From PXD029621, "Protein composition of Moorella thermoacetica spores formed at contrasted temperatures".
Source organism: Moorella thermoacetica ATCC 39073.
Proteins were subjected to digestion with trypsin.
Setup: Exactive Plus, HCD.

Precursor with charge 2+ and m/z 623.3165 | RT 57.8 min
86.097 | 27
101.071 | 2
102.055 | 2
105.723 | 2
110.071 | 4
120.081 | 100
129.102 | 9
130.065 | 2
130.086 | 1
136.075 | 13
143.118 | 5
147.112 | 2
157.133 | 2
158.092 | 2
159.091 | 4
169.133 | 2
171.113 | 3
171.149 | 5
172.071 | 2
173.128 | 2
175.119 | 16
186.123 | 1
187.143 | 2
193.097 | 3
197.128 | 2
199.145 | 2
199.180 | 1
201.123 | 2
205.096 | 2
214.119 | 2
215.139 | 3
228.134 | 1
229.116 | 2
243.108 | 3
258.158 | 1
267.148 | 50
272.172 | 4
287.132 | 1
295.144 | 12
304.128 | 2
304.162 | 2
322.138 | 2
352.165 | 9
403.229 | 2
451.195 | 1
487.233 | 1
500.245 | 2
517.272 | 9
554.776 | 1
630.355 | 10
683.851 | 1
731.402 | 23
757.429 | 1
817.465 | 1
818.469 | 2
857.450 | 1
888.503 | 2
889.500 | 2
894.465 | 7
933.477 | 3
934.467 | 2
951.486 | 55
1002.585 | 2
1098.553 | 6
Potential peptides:
  FFGYTINVER - almost certain
Mods: none
Error: -0.4 ppm
Bond coverage: 9 of 9
Stretches of unproven order: none
Marked peaks:
- 120.081: imm(F)
- 951.486: y8
- 267.148: a2
- 86.097: imm(L/I)
- 731.402: y6
- 175.119: y1
- 136.075: imm(Y)
- 295.144: b2
- 630.355: y5
- 352.165: b3
- 517.272: y4
- 894.465: y7
- 1098.553: y9
- 933.477: y8-H2O
- 215.139: internal TI
- 197.128: internal TI-H2O
- 205.096: internal FG
- 934.467: y8-NH3
- 500.245: y4-NH3
- 322.138: internal GYT
- 403.229: y3
- 102.055: imm(E)
- 201.123: internal VE-CO
- 304.162: y2
- 187.143: internal TI-CO
- 229.116: internal VE
- 158.092: y1-NH3
- 304.128: internal GYT-H2O
- 214.119: internal NV
- 186.123: internal NV-CO
- 287.132: y2-NH3
- 228.134: internal IN